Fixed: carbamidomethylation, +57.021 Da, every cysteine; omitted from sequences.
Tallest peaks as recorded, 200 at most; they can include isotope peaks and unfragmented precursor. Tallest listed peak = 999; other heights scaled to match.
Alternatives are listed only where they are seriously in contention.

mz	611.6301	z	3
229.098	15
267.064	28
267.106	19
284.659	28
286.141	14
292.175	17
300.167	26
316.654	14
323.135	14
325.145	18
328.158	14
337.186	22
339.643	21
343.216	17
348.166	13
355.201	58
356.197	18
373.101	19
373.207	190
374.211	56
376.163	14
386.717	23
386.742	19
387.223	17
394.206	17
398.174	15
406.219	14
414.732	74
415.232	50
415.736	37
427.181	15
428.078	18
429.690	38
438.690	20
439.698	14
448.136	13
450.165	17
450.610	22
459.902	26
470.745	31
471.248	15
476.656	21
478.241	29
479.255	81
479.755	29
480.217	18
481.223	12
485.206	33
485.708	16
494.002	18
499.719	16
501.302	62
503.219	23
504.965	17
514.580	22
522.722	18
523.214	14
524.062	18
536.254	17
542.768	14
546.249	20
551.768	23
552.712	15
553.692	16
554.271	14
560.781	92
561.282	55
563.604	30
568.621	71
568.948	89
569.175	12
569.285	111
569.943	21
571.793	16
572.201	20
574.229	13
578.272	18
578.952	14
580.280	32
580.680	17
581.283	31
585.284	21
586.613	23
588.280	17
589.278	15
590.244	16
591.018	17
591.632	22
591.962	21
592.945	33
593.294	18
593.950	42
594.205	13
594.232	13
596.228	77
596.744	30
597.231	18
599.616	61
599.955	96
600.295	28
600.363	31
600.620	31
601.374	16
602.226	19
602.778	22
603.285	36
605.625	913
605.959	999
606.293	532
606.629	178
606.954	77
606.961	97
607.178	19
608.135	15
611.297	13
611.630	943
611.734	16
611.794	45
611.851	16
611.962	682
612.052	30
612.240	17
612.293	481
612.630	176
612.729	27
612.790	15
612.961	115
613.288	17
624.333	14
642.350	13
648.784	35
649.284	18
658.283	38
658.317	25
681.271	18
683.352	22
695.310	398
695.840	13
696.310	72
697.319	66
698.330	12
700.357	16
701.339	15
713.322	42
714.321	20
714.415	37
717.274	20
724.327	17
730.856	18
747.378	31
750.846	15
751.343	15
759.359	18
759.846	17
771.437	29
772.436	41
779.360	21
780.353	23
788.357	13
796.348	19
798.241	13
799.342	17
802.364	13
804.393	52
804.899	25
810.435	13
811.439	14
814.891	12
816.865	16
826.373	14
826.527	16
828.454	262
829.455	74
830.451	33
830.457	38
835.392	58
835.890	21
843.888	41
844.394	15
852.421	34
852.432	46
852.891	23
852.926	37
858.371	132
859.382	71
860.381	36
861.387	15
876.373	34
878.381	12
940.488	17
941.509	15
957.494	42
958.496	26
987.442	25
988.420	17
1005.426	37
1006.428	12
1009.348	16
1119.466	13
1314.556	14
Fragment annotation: y5-NH3++ 292.175 | b3-H2O+ 323.135 | y3-H2O+ 355.201 | y3+ 373.207 | y3+ isotope 374.211 | y8-NH3++ 406.219 | y8++ 414.732 | y8++ isotope 415.232 | y8++ 2nd isotope 415.736 | b7-H2O++ 429.690 | b7++ 438.690 | y9-NH3++ 470.745 | y9-NH3++ isotope 471.248 | y9++ 479.255 | y9++ isotope 479.755 | b4-NH3+ 480.217 | b4-NH3+ isotope 481.223 | y4+ 501.302 | b8++ 503.219 | b9-H2O++ 522.722 | b9-NH3++ 523.214 | y10-H2O++ 551.768 | y10++ 560.781 | y10++ isotope 561.282 | b5-H2O+ 580.280 | y5+ 600.363 | prec-H2O+++ 605.625 | prec-H2O+++ isotope 605.959 | prec-H2O+++ 2nd isotope 606.293 | prec-H2O+++ 3rd isotope 606.629 | prec+++ 611.630 | b12-NH3++ 658.283 | b6-H2O+ 695.310 | b6-H2O+ isotope 696.310 | b6-H2O+ 2nd isotope 697.319 | b6+ 713.322 | b6+ isotope 714.321 | y6+ 714.415 | b13++ 730.856 | y7+ 771.437 | b14++ 779.360 | y8-H2O+ 810.435 | y8-NH3+ 811.439 | y8+ 828.454 | y8+ isotope 829.455 | y8+ 2nd isotope 830.451 | y8+ 2nd isotope 830.457 | b15-NH3++ 835.392 | b15-NH3++ isotope 835.890 | b15++ 843.888 | b15++ isotope 844.394 | y15++ 852.421 | y15++ isotope 852.926 | b7-H2O+ 858.371 | b7-H2O+ isotope 859.382 | b7-H2O+ 2nd isotope 860.381 | b7-H2O+ 3rd isotope 861.387 | b7+ 876.373 | y9-NH3+ 940.488 | y9+ 957.494 | y9+ isotope 958.496 | b8-NH3+ 988.420 | b8+ 1005.426 | b8+ isotope 1006.428 | b10+ 1119.466 | b12-H2O+ 1314.556
Peptide call: EPNRTDYEGGNVKPEK
Assignment confidence: very strong
Competing matches: none in contention
PTMs: none; Molecular formula: C77H121N23O29; Monoisotopic mass: 1831.8701 Da; Measured neutral mass: 1831.868 Da; Residues whose order the peaks leave open: P2-D6

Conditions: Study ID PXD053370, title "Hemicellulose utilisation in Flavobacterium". Species sampled: Flavobacterium sp. F52. Experimental condition: material: whole cells; medium: minimal A medium with glucose. Protease used: trypsin. The data come from Orbitrap Fusion.